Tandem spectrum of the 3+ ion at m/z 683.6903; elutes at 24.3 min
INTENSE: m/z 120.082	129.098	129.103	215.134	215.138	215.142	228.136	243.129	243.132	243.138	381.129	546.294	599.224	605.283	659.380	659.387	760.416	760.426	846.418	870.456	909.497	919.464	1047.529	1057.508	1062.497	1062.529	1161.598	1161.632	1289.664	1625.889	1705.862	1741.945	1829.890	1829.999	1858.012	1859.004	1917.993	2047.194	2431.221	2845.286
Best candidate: IENTKLM[Oxidation]SEVQTLKNLDG
Certainty: 0.90
Calculated monoisotopic mass: 2048.0460 Da | Mass error: +1.5 ppm | Share of listed intensity explained: 28% | Bonds covered: 7 of 17 | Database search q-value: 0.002 | Protein: Tax1-binding protein 1 (TAX1BP1, Q86VP1) | Location: 292-309 | Observed mass: 2048.049 Da | Order taken from the database: I1-E2, N3-E9, K14-L16, D17-G18
Labelled peaks: 215.14 (a2), 243.13 (b2), 546.29 (y5), 659.38 (y6), 760.42 (y7), 870.46 (y8-H2O), 1062.53 (b9), 1161.60 (b10), 1289.66 (b11), 1859.00 (b16), 1917.99 (y17-H2O)

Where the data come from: The sample was obtained from Homo sapiens. Conditions of this sample: run type: fraction series; strain: IHW09043; material: HLA-homozygous B lymphoblastoid cells; medium: RPMI with 15% fetal bovine serum and sodium pyruvate; extract: HLA-DQ-bound peptides (SPVL3 antibody affinity eluate); fraction: RP-HPLC fraction 23. The peptides were analyzed without enzymatic digestion. The data come from TripleTOF 5600.